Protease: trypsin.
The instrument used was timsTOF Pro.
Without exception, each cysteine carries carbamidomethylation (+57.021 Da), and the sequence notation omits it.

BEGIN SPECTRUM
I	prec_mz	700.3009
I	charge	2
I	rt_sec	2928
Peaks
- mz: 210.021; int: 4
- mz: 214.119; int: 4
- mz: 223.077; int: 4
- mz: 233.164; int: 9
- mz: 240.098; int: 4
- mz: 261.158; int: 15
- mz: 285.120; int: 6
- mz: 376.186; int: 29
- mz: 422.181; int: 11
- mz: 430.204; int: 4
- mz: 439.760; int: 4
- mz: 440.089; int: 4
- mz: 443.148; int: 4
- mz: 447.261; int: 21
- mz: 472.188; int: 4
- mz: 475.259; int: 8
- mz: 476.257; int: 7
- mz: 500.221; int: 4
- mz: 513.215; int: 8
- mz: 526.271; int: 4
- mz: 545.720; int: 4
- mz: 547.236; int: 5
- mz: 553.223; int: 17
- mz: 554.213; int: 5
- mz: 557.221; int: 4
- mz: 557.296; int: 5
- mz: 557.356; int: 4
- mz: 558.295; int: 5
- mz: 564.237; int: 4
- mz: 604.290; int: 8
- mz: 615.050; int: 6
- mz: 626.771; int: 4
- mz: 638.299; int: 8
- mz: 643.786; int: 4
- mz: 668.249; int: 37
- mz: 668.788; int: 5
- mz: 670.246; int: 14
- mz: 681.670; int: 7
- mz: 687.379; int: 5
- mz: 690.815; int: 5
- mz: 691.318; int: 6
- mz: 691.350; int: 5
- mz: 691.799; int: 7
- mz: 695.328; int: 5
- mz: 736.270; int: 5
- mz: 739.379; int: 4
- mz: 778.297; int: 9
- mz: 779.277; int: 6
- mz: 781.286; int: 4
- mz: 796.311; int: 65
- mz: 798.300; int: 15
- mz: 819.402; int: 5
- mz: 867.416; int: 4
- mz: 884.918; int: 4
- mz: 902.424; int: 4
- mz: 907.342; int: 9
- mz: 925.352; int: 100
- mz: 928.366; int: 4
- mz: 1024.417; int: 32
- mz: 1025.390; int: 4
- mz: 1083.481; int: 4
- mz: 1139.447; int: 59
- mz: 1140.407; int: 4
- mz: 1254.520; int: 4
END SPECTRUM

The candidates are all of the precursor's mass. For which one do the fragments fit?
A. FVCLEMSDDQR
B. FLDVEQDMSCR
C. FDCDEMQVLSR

Answer B: FLDVEQDMSCR. b and y ions matched: 1 for A, 12 for B and 2 for C.

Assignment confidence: 0.99
Annotated peaks:
y3 +SCR: 422.181
y4 +M: 553.223
y5 +D: 668.249
y6 +Q: 796.311
y7 +E: 925.352
y8 +V: 1024.417
y9 +D: 1139.447
y10++ +L: 626.771
b2 +FL: 261.158
b3 +D: 376.186
b4 +V: 475.259
b5 +E: 604.290
y6-H2O: 778.297
y6-NH3: 779.277
y7-H2O: 907.342
a2: 233.164
a4: 447.261